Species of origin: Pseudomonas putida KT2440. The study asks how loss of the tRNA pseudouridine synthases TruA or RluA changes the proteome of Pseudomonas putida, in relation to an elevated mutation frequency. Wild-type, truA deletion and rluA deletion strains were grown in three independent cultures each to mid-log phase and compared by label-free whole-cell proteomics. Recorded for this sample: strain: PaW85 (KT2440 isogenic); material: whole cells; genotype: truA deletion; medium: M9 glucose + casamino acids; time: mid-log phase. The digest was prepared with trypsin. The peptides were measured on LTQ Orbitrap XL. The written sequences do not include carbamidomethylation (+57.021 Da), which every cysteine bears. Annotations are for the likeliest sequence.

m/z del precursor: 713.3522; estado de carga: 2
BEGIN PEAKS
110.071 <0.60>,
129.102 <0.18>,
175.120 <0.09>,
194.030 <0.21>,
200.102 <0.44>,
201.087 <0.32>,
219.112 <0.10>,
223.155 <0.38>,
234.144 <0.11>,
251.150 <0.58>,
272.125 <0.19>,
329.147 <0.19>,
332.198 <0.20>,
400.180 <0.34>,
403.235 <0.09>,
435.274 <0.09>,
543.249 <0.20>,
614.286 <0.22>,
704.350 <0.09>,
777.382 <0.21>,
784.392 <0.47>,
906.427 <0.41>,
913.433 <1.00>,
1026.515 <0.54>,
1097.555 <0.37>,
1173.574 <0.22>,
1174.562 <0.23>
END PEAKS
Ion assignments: 234.144 y2+ +SK; 543.249 y5+ +HGD; 614.286 y6+ +A; 784.392 y8+ +AV; 913.433 y9+ +E; 1026.515 y10+ +I; 1097.555 y11+ +A; 200.102 b3+ +GAA; 329.147 b4+ +E; 400.180 b5+ +A; 129.102 y1-H2O+; 704.350 prec-H2O++; 201.087 int AE; 272.125 int AAE; 110.071 immonium H
Assignment: GAAEAIEAVAHGDSK (0.99)
PTMs: none
Molecular formula: C59H96N18O23
Theoretical neutral mass: 1424.6896 Da
Error: +0.2 ppm
Matched intensity: 65%
Backbone bonds with an ion: 8 of 14
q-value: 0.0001
Organism: Pseudomonas putida
Order taken from the database: G1-A3, A8-V9, H11-D13, S14-K15